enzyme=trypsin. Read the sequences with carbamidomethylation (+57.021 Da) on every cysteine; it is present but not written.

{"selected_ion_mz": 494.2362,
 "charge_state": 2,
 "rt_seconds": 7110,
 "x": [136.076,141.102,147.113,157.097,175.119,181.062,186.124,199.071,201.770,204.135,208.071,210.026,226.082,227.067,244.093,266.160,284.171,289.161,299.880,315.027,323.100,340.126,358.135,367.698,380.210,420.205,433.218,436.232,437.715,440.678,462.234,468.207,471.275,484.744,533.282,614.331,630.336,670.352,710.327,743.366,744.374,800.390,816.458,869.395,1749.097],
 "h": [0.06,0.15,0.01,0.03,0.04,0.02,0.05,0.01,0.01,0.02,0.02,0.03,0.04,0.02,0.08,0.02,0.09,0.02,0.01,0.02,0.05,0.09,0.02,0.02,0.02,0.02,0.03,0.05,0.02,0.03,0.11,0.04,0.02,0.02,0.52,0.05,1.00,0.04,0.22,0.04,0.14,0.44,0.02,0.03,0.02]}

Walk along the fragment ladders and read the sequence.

From precursor m/z 494.2362 and charge 2+, the neutral mass comes to 986.458 Da.

Take water plus a proton (19.018) as the start and read the y series from the C-terminus:
y1 175.119: +156.101 = R
y2 289.161: +114.042 = N
y3 436.232: +147.071 = F
y4 533.282: +97.050 = P
y5 630.336: +97.054 = P
y6 744.374: +114.038 = N
Subtract the last y ion from the whole peptide (MH+): 243.09 = a gap, perhaps D + Q, or E + N, or G + W

The b ladder begins at 1.007 (a proton) and is read from the N-terminus:
b2 244.093: +243.086 = a gap, perhaps D + Q, or E + N, or G + W
b3 358.135: +114.042 = N

Result: {243.086}NPPFNR, incomplete where a mass is shown.

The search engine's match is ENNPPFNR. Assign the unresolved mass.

243.086: EN, 243.086 by calculation
Calculated mass 986.457 Da; observed 986.458 Da.

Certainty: almost certain, 99%
Peak annotations:
175.119: y1
226.082: b2-H2O
227.067: b2-NH3
244.093: b2
289.161: y2
340.126: b3-H2O
358.135: b3
436.232: y3
533.282: y4
630.336: y5
744.374: y6